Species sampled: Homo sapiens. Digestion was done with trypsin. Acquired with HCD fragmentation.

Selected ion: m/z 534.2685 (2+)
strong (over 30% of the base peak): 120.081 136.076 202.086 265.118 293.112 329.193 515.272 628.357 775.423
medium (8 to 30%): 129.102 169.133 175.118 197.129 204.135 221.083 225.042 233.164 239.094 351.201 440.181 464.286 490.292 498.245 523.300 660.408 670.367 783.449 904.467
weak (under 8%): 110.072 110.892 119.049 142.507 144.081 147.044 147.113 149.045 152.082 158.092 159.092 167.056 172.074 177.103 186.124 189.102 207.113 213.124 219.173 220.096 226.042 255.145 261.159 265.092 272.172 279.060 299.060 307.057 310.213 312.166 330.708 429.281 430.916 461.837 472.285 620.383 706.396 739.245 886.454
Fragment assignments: 175.118 y1; 272.172 y2; 329.193 y3; 515.272 y4; 628.357 y5; 775.423 y6; 904.467 y7; 293.112 b2; 440.181 b3; 158.092 y1-17; 255.145 y2-17; 312.166 y3-17; 498.245 y4-17; 886.454 y7-18; 265.118 a2; 233.164 internal FL-28; 261.159 internal FL; 120.081 F immonium; 136.076 Y immonium; 159.092 W immonium
Assignment: YEFLWGPR (0.85)
Calculated mass: 1066.5236 Da; Mass error: -1.1 ppm; Explained intensity: 65%; Stretches of unproven order: none